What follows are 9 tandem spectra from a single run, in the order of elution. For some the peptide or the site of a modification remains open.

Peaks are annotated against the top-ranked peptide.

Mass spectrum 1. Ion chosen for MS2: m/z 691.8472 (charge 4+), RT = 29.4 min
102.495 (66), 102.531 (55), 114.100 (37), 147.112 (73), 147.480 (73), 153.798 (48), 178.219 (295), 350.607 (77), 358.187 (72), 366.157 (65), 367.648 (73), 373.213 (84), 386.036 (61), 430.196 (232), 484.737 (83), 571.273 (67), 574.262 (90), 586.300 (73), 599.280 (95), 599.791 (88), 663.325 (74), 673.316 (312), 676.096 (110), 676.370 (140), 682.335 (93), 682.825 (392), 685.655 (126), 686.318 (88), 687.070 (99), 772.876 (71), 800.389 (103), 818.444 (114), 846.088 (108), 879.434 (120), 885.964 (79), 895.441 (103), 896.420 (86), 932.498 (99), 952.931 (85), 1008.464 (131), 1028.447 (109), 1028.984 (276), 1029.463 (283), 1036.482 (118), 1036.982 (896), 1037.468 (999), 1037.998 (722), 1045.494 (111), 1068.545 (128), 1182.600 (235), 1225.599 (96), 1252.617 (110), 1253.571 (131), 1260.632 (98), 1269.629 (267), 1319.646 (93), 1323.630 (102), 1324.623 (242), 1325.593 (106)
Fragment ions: 147.112 -> y1 +K, 484.737 -> y9++, 800.389 -> y14++, 1323.630 -> z12, 574.262 -> z15+++ +HIM[+15.9949], 1045.494 -> z19++, 846.088 -> z23+++, 676.370 -> c6, 818.444 -> c8 +AA, 932.498 -> c9 +N, 1068.545 -> c19++, 1260.632 -> c23++, 1324.623 -> z12+H
What it could be:
1. [-17.0265]-QTVPIHAANLHIM[+15.9949]HPHPPQEPSADK: 0.90

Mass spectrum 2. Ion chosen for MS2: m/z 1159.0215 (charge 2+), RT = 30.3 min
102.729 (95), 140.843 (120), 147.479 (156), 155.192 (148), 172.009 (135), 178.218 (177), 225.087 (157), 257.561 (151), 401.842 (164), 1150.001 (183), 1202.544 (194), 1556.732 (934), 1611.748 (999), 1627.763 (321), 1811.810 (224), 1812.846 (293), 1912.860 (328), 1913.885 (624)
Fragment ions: 1556.732 -> y17, 1627.763 -> y18 +A, 1611.748 -> z18, 1811.810 -> z20 +AE, 1912.860 -> z21 +T, 1202.544 -> z14+H, 1913.885 -> z21+H, 1150.001 -> precursor-H2O++
What it could be:
1. MAEGTAEAPLENGGGGDSGAGALER: 0.60
2. something else: 0.40

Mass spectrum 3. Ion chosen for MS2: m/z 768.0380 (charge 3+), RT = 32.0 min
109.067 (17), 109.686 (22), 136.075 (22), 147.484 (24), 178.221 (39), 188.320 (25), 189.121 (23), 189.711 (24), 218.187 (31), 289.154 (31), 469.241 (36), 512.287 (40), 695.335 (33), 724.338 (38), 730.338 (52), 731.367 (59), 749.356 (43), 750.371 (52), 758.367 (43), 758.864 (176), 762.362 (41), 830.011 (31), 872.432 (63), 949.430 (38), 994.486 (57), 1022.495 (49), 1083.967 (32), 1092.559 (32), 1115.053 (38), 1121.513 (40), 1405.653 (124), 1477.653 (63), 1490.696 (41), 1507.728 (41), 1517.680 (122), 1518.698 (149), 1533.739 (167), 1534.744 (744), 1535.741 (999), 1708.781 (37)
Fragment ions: 512.287 -> y6, 469.241 -> y11++, 994.486 -> y12 +G, 731.367 -> y16++, 872.432 -> y19++ +GPQ, 1115.053 -> z24++, 730.338 -> c8, 1708.781 -> c18, 762.362 -> precursor-NH3+++
What it could be:
1. GGESDLGPQPQELGPGDGVGGPPGK: 0.90

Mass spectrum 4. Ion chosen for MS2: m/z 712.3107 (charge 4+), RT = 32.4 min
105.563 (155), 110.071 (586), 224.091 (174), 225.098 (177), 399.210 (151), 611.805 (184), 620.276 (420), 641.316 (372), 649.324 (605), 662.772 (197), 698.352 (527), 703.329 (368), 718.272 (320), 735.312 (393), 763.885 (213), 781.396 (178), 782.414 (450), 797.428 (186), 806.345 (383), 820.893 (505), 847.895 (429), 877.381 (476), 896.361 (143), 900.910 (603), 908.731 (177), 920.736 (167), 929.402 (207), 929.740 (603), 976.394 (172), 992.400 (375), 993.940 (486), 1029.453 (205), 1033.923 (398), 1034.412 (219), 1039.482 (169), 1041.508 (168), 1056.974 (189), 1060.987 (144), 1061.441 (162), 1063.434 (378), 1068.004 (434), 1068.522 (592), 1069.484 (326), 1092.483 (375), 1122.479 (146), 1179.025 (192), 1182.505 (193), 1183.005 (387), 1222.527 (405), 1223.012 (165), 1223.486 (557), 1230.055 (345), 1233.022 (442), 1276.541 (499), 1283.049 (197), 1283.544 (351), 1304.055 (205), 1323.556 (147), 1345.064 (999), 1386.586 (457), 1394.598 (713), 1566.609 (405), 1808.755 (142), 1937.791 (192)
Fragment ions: 399.210 -> y3 +SHR, 698.352 -> y6 +PTT, 797.428 -> y7 +V, 649.324 -> y11++, 820.893 -> y14++ +DID, 900.910 -> y15++ +C[+57.0215], 993.940 -> y17++ +DA, 1029.453 -> y18++ +A, 1122.479 -> y20++ +DA, 1230.055 -> y22++ +SQ, 781.396 -> z7, 1039.482 -> z9 +EE, 641.316 -> z11++ +EI, 1056.974 -> z19++, 225.098 -> b2 +HS, 718.272 -> b6, 896.361 -> b16++, 620.276 -> c5, 735.312 -> c6 +D, 806.345 -> c7 +A, 877.381 -> c8 +A, 992.400 -> c9 +D, 1063.434 -> c10 +A, 1223.486 -> c11 +C[+57.0215], 1566.609 -> c14 +DID, 1808.755 -> c16 +EI, 1937.791 -> c17 +E, 1033.923 -> c18++ +E, 1182.505 -> c21++ +VPT, 1233.022 -> c22++ +T, 1276.541 -> c23++ +S, 1345.064 -> c24++ +H, 782.414 -> z7+H, 110.071 -> immonium H, 1183.005 -> c21++ iso1
What it could be:
1. HSYSQDAADAC[+57.0215]DIDEIEEVPTTSHR: 0.99

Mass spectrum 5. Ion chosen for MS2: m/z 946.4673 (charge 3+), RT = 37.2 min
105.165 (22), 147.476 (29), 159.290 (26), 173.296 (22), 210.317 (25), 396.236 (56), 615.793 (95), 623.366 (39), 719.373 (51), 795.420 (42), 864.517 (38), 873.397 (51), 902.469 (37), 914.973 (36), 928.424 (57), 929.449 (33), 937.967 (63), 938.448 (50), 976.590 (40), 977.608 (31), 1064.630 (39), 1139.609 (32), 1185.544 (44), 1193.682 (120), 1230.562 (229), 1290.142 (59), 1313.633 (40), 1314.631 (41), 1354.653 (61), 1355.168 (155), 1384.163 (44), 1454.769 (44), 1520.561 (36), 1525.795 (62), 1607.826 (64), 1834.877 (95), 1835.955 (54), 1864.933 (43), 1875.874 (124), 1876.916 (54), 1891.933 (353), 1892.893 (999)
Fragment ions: 873.397 -> y7, 1230.562 -> y10 +PLM[+15.9949], 615.793 -> y10++, 1313.633 -> z11, 719.373 -> b13++, 1607.826 -> b15 +AV, 396.236 -> c3 +HIQ, 623.366 -> c5 +QV, 864.517 -> c8 +ALG, 977.608 -> c9 +I, 1064.630 -> c10 +S, 1193.682 -> c11 +E, 1454.769 -> c13 +NM[+15.9949], 1525.795 -> c14 +A, 1290.142 -> c23++, 1354.653 -> c24++ +E, 1314.631 -> z11+H, 795.420 -> b15-H2O++, 976.590 -> c9-H
What it could be:
1. HIQQVALGISENM[+15.9949]AVPLM[+15.9949]PDQQEEK: 0.99

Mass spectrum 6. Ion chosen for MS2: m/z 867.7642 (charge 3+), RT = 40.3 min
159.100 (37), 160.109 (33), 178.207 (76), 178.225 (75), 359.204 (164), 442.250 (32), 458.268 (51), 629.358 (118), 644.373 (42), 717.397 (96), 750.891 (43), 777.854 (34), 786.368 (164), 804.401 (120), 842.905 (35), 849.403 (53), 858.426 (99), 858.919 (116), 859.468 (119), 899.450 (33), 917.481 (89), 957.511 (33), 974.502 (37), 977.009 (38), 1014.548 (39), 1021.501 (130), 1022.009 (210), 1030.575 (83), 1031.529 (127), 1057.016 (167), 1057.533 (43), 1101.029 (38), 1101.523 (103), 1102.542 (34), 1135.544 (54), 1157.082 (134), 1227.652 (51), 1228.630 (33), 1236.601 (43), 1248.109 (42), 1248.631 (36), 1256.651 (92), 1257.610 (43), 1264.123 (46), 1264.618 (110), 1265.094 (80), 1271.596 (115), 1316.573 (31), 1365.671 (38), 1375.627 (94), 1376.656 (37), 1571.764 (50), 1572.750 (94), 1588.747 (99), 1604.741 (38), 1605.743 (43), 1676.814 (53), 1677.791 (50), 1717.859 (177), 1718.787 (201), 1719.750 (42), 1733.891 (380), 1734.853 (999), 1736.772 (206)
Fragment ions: 359.204 -> y3 +PSR, 458.268 -> y4 +V, 644.373 -> y6 +SV, 804.401 -> y7 +C[+57.0215], 917.481 -> y8 +L, 1030.575 -> y9 +L, 750.891 -> y13++, 159.100 -> z1 +R, 442.250 -> z4 +VPS, 1014.548 -> z9, 1227.652 -> z11 +NV, 1571.764 -> z14 +SPC[+57.0215], 1021.501 -> z19++, 1057.016 -> z20++ +A, 1157.082 -> z22++ +LS, 1264.618 -> z24++ +SQ, 1101.523 -> b12, 786.368 -> b16++, 842.905 -> b17++ +L, 899.450 -> b18++ +L, 717.397 -> c7, 859.468 -> c9 +AA, 974.502 -> c10 +D, 1031.529 -> c11 +G, 1375.627 -> c14 +SPC[+57.0215], 1588.747 -> c16 +NV, 1264.123 -> y24-NH3++, 629.358 -> z6+H, 777.854 -> b16-NH3++, 1022.009 -> z19++ iso1
What it could be:
1. GSQLSARAADGSPC[+57.0215]NVLLC[+57.0215]SVVPSR: 0.99

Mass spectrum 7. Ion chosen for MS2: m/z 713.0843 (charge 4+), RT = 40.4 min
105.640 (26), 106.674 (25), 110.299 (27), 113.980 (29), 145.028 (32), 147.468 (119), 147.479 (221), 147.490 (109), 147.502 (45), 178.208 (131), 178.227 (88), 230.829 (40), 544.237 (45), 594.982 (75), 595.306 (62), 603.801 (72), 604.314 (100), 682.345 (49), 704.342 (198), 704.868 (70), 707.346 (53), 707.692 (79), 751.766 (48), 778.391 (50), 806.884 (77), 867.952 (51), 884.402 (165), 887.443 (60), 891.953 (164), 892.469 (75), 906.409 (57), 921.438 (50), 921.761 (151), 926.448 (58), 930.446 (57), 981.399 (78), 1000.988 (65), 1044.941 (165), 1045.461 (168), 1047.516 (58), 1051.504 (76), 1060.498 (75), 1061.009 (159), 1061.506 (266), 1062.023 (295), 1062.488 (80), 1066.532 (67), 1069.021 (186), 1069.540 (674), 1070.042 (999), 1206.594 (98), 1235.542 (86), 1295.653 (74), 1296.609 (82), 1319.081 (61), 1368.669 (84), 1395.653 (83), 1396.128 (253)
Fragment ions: 892.469 -> y7, 1066.532 -> y9 +SS, 1069.021 -> y18++, 891.953 -> z15++, 1061.009 -> z18++ +HNS, 707.692 -> z18+++, 921.438 -> z24+++, 544.237 -> c5, 981.399 -> c9, 1235.542 -> c22++, 1060.498 -> y18-NH3++, 1061.506 -> z18++ iso1
What it could be:
1. AQDPDEGHNSIQNYTISSNSFFHIK: 0.90

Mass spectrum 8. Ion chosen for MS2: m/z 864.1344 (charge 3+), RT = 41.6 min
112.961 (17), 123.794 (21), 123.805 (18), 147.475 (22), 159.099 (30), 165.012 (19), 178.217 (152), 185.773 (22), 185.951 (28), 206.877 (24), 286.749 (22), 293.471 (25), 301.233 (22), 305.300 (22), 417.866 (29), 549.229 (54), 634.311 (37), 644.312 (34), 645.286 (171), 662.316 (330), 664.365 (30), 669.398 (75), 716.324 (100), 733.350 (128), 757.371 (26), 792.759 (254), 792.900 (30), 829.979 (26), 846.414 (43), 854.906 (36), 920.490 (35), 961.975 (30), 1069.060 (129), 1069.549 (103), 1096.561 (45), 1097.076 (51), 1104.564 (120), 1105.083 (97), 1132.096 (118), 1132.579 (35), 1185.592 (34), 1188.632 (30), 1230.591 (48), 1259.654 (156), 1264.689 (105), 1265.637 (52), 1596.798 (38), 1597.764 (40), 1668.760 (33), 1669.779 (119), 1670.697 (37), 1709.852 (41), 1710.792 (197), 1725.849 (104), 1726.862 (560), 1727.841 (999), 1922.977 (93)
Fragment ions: 920.490 -> y17++, 1069.060 -> y20++ +PTV, 1104.564 -> y21++ +A, 1188.632 -> y23++ +PA, 159.099 -> z1 +R, 1726.862 -> z16, 1922.977 -> z18 +VP, 1096.561 -> z21++ +APT, 1132.096 -> z22++ +A, 669.398 -> c7, 1596.798 -> y15-H2O, 1725.849 -> y16-NH3
What it could be:
1. TLPAAPTVPQDVISTSNSSSHLLVR: 0.90

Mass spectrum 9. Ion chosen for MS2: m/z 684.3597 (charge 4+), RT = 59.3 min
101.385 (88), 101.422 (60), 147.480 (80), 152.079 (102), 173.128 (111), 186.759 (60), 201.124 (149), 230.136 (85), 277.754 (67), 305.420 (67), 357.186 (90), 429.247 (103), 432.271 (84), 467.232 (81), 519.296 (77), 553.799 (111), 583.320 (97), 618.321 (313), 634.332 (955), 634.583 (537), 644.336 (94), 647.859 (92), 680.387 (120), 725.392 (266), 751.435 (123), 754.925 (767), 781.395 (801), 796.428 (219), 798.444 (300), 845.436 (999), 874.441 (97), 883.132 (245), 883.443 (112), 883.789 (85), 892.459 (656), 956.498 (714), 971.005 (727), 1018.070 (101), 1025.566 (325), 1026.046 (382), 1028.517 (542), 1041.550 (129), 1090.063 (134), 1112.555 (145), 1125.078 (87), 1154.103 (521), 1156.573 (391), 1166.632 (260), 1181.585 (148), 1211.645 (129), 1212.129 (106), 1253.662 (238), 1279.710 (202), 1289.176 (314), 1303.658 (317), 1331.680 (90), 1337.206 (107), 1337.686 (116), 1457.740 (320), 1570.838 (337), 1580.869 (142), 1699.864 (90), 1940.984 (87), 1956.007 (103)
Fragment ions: 647.859 -> y11++, 754.925 -> y13++ +LT, 798.444 -> y14++ +S, 845.436 -> y22+++, 634.332 -> y22++++, 874.441 -> y23+++ +S, 230.136 -> z2 +AR, 680.387 -> z6, 1090.063 -> z19++, 1154.103 -> z20++ +Q, 201.124 -> b2 +LS, 429.247 -> c4, 644.336 -> c6 +QS, 781.395 -> c7 +H, 1041.550 -> c9 +LF, 1156.573 -> c10 +D, 1457.740 -> c13 +SLT, 1570.838 -> c14 +L, 1699.864 -> c15 +E, 1940.984 -> c17 +LQ, 971.005 -> c17++, 1028.517 -> c18++ +D, 1253.662 -> c22++, 1289.176 -> c23++ +A, 467.232 -> y4-NH3, 796.428 -> z7+H, 1580.869 -> z14+H, 173.128 -> a2, 634.583 -> y22++++ iso1
What it could be:
1. LSPNQSHLFDSLTLELQDVITHAR: 0.99

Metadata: Sample conditions: run type: standard; material: synthetic tryptic peptide pool. Fragmentation by EThcD; spectra measured on Orbitrap Fusion ETD. The peptides are synthetic standards.